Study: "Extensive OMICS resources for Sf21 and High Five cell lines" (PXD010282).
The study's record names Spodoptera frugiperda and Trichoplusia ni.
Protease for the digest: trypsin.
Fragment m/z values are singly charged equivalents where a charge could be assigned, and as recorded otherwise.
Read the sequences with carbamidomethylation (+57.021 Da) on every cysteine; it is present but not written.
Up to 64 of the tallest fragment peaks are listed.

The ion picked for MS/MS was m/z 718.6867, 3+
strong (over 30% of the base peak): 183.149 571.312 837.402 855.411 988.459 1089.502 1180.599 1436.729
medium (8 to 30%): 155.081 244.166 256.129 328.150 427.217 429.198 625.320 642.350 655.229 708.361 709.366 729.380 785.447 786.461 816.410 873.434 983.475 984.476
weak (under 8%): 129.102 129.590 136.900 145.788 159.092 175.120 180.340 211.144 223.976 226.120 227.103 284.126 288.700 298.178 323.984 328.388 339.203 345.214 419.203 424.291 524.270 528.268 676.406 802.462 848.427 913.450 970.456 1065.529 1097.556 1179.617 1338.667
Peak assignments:
- y_2 +PK, 244.166
- y_3 +T, 345.214
- y_5 +PE, 571.312
- y_6 +A, 642.350
- y_7 +S, 729.380
- y_8 +S, 816.410
- y_9 +G, 873.434
- y_10 +N(deam), 988.459
- y_11 +T, 1089.502
- b_3 +TPE, 328.150
- b_4 +T, 429.198
- b_6 +PV, 625.320
- b_8 +TE, 855.411
- y_1-H2O, 129.102
- y_10-H2O, 970.456
- b_7-H2O, 708.361
- b_8-H2O, 837.402
- internal PI-CO, 183.149
- internal PI, 211.144
- internal PE, 227.103
- internal SAP, 256.129
- internal TPV, 298.178
- internal ETPV, 427.217
- internal PETPV, 524.270
Rank 1: TPETPVTEPITN(deam)GSSAPETPK - secure
Modified residues: deamidation on N12; Chemical formula: C92H148N22O37; Monoisotopic mass: 2153.0376 Da; Precursor mass error: +0.3 ppm; Intensity explained: 59%; Bond coverage: 13 of 20; Neutral mass: 2153.038 Da